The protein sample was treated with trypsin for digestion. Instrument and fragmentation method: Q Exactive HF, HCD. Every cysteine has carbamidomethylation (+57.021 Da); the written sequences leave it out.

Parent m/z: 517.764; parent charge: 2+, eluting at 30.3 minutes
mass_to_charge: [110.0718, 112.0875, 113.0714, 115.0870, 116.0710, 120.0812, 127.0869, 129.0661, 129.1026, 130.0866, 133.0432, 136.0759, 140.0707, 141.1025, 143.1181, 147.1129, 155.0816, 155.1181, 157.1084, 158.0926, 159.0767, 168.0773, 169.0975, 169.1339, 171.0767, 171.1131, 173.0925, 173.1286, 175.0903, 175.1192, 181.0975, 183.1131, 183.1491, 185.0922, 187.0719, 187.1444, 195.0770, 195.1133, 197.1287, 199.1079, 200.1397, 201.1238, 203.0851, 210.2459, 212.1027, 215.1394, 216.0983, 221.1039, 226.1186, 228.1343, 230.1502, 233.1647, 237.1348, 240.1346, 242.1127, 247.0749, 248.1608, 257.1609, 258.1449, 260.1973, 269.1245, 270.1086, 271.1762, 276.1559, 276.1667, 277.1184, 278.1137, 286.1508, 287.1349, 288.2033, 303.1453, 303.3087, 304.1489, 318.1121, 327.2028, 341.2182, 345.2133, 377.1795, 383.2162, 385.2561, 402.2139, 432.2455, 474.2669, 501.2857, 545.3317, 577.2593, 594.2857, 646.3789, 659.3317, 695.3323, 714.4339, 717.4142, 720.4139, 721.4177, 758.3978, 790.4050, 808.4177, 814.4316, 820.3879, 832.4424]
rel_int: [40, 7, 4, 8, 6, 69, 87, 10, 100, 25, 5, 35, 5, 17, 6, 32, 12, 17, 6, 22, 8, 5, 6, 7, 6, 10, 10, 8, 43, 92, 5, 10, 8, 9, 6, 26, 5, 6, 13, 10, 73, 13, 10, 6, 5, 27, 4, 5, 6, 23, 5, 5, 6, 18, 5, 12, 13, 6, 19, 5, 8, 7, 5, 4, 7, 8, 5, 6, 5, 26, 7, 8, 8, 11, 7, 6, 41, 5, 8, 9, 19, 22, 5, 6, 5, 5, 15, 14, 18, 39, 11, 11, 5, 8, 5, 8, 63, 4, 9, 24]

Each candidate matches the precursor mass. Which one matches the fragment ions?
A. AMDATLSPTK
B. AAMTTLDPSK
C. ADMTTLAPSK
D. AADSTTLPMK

Best fit: A

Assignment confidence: 99%
Interpreted peaks:
147.11,y_1
248.16,y_2
345.21,y_3
432.25,y_4
545.33,y_5
646.38,y_6
717.41,y_7
832.44,y_8
203.09,b_2
318.11,b_3
129.10,y_1-H2O
130.09,y_1-NH3
230.15,y_2-H2O
327.20,y_3-H2O
814.43,y_8-H2O
175.09,a_2